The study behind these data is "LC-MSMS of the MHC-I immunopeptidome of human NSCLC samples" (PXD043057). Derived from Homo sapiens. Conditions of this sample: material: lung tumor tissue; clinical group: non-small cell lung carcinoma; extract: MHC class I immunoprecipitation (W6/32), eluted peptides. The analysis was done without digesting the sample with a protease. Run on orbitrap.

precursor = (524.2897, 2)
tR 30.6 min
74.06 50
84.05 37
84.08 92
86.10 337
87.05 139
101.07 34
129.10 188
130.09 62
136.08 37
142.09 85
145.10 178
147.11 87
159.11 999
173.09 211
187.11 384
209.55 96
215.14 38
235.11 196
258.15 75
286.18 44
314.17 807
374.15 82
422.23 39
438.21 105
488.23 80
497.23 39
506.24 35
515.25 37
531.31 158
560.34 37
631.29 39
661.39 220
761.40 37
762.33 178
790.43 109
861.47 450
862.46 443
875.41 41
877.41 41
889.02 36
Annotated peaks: 147.11 (y_1), 560.34 (y_5), 661.39 (y_6), 790.43 (y_7), 861.47 (y_8), 187.11 (b_2), 258.15 (b_3), 488.23 (b_5), 129.10 (y_1-H2O), 130.09 (y_1-NH3), 422.23 (y_8-H2O++), 159.11 (a_2), 145.10 (internal TA-CO), 173.09 (internal TA), 215.14 (internal TI), 74.06 (imm. T), 84.05 (imm. E-H2O), 84.08 (imm. K-NH3), 86.10 (imm. L/I), 101.07 (imm. Q)
Call: SVAETAQTIK [99%]
PTMs: none; Chemical formula: C44H78N12O17; Theoretical neutral mass: 1046.5608 Da; Precursor error: +3.9 ppm; Protein match: Synapse-associated protein 1 (SYAP1, Q96A49); Organism: Homo sapiens; Measured neutral mass: 1046.565 Da; Order taken from the database: S1-V2, A6-I9